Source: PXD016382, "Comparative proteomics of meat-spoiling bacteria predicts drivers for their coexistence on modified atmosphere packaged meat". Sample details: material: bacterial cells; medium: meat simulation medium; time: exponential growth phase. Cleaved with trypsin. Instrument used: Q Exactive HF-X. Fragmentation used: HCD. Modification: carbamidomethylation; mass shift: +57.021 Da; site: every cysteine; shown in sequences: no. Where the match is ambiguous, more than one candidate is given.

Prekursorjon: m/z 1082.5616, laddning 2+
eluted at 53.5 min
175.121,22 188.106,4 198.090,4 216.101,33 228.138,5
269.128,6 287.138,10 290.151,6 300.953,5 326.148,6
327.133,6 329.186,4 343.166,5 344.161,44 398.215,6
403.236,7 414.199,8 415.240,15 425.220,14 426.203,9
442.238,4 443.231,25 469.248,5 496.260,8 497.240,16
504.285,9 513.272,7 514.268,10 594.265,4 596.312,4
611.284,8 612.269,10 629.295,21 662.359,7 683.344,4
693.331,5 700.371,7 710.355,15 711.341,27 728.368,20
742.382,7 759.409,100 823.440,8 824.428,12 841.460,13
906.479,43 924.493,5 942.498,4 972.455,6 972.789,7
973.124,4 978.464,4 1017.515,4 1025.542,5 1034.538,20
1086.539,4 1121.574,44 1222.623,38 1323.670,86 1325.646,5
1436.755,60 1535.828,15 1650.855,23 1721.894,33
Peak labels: 175.12 -> y1, 290.15 -> y2, 403.24 -> y3, 504.29 -> y4, 662.36 -> y6, 759.41 -> y7, 906.48 -> y8, 1034.54 -> y9, 1121.57 -> y10, 1222.62 -> y11, 1323.67 -> y12, 1436.76 -> y13, 1535.83 -> y14, 1650.86 -> y15, 1721.89 -> y16, 1025.54 -> y20++, 216.10 -> b2, 287.14 -> b3, 344.16 -> b4, 443.23 -> b5, 514.27 -> b6, 629.30 -> b7, 728.37 -> b8, 841.46 -> b9, 942.50 -> b10, 742.38 -> y7-NH3, 1017.52 -> y9-NH3, 198.09 -> b2-H2O, 269.13 -> b3-H2O, 326.15 -> b4-H2O, 327.13 -> b4-NH3, 425.22 -> b5-H2O, 426.20 -> b5-NH3, 496.26 -> b6-H2O, 497.24 -> b6-NH3, 611.28 -> b7-H2O, 612.27 -> b7-NH3, 710.36 -> b8-H2O, 711.34 -> b8-NH3, 823.44 -> b9-H2O, 824.43 -> b9-NH3, 924.49 -> b10-H2O, 188.11 -> a2, 700.37 -> a8, 228.14 -> internal-AGV, 329.19 -> internal-TAGV, 343.17 -> internal-GVAD
First choice: NTAGVADVITTSQFPGTTLDR, probability 99%
Modifications: none
Chemical formula: C92H150N26O34
Calculated monoisotopic mass: 2163.0808 Da
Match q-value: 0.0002
Protein: Ribosome biogenesis GTPase YqeH (yqeH, A0AAW9JXT8)
Organism: Carnobacterium maltaromaticum
Neutral mass: 2163.109 Da
Order not shown by the fragments: G16-T17